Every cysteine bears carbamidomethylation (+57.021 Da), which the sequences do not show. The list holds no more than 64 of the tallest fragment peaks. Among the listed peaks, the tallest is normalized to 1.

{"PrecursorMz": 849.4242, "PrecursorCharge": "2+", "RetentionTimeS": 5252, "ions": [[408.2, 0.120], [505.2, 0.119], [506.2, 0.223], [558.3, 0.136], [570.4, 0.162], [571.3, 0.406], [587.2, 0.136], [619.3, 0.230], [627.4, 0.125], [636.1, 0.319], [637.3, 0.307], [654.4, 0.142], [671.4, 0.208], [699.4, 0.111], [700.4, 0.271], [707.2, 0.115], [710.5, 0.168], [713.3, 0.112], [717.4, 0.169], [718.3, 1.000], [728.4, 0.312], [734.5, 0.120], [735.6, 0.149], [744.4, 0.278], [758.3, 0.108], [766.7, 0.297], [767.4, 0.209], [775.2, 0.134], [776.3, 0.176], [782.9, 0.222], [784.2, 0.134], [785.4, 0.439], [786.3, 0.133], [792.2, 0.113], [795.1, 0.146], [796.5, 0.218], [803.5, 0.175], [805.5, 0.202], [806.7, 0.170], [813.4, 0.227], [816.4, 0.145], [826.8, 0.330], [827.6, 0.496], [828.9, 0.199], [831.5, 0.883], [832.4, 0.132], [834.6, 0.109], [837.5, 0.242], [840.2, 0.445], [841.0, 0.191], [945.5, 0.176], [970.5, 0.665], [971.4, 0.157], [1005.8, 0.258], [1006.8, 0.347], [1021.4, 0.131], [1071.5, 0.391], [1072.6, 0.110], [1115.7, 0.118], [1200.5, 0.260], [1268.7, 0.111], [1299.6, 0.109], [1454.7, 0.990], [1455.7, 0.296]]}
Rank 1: GLDIVETPEGEKWPQ, firm, 99%
Chemical formula: C76H116N18O26
Calculated monoisotopic mass: 1696.8308 Da
Intensity explained: 29%
Backbone bonds with an ion: 8 of 14
From protein: Protocadherin-9 (PCDH9, Q9HC56)
Measured neutral mass: 1696.834 Da
Stretches of unproven order: G1-I4, P8-E9, G10-E11, P14-Q15
Matched peaks:
ion	m/z
b13	1454.7
y8	970.5
precursor-H2O++	840.2
y9	1071.5
b7	728.4
b13 13C	1455.7
y6	744.4
a7	700.4
y10	1200.5
y8 13C	971.4
y4	558.3
b6	627.4
b12	1268.7
y9 13C	1072.6
y11	1299.6

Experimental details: Organism(s): Homo sapiens. Digested with chymotrypsin. Method used for fragmentation: CID. Fragment masses are of low resolution, good to about 0.5 m/z.